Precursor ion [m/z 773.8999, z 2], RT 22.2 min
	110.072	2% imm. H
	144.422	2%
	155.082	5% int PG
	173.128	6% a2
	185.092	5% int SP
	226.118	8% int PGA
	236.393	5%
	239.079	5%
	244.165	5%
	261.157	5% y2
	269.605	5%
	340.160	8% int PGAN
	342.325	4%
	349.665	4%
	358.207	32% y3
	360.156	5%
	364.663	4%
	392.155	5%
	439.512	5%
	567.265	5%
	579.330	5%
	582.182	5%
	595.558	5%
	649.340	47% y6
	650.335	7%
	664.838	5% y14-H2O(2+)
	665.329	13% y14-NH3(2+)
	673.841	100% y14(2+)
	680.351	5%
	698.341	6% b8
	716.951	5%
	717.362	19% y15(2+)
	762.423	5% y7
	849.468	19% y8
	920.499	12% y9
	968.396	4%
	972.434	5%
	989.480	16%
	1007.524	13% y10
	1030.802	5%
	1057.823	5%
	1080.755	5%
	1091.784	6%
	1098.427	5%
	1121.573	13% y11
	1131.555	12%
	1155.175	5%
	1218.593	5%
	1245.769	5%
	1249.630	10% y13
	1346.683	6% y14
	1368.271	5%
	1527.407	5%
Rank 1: ISPGANSASLPGHPNK
ID confidence: 0.99
PTMs: none
Chemical formula: C66H107N21O22
Theoretical neutral mass: 1545.7900 Da
Mass error: -3.0 ppm
Residues whose order the peaks leave open: G4-A5, P11-H13, N15-K16

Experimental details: Sample conditions: run type: standard. Which fragmentation method? HCD. The peptides are synthetic standards.